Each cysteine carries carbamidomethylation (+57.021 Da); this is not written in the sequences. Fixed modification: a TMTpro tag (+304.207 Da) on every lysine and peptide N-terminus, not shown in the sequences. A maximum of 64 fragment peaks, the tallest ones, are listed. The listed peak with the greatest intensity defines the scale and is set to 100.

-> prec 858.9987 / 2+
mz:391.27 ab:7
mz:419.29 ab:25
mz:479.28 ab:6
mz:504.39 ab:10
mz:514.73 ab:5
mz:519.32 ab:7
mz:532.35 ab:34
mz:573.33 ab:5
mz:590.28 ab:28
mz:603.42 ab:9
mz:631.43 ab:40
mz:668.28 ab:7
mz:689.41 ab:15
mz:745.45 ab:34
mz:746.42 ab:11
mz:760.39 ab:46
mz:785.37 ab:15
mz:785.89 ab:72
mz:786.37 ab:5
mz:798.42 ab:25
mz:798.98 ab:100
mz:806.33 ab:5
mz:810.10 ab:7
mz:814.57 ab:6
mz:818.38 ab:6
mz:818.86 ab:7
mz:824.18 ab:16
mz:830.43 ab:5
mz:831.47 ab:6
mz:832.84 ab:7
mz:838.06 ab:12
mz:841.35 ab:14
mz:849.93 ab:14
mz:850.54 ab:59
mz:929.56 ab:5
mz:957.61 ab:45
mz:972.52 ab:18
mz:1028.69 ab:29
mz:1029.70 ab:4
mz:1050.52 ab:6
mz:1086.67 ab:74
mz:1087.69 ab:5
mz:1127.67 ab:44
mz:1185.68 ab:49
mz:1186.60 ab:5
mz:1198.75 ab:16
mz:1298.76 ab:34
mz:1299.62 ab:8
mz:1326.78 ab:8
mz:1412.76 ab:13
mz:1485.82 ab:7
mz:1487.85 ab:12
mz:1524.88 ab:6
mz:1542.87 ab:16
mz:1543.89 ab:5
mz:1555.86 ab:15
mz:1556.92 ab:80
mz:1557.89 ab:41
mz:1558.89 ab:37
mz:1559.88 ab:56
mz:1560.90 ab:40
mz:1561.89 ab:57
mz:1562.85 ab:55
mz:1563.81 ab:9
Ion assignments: b1 (419.29) | a2 (504.39) | y4 (519.32) | b2 (532.35) | y5-17 (573.33) | y5 (590.28) | a3 (603.42) | b3 (631.43) | y6 (689.41) | b4 (745.45) | b4 13C (746.42) | y7 (760.39) | a5 (830.43) | precursor-18^2+ (849.93) | a6 (929.56) | b6 (957.61) | y9 (972.52) | b7 (1028.69) | b7 13C (1029.70) | y10 (1086.67) | y10 13C (1087.69) | b8 (1127.67) | y11 (1185.68) | y11 13C (1186.60) | b9 (1198.75) | y12 (1298.76) | y12 13C (1299.62) | b10 (1326.78) | b12-18 (1524.88) | b12 (1542.87) | b12 13C (1543.89)
Proposed peptide: NLVNLVAVAQSER
Probability correct: 0.99
Modifications: only the fixed ones
Error: -1.5 ppm
Backbone bonds with an ion: 10 of 12
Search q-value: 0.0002
Source protein: Chaperone protein DnaK (KY5_6294c, A0A291QIA0)
Location: 677-689
Protein's organism: Streptomyces formicae
Residues whose order the peaks leave open: L5-V6, S11-E12

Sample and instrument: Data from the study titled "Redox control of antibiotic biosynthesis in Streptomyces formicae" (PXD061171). The specimen is from Streptomyces formicae. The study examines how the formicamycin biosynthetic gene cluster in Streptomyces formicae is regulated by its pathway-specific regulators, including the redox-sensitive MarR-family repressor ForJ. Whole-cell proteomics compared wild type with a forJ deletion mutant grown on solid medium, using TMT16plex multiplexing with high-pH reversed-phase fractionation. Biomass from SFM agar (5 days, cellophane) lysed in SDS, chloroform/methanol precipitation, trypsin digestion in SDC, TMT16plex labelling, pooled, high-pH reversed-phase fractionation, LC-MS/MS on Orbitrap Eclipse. Conditions of this sample: material: whole-cell biomass; medium: SFM agar; time: 5 days growth. The digesting enzyme was trypsin. Acquisition details: instrument Orbitrap Eclipse, fragmentation CID. MS2 resolution: low (0.5 m/z tolerance).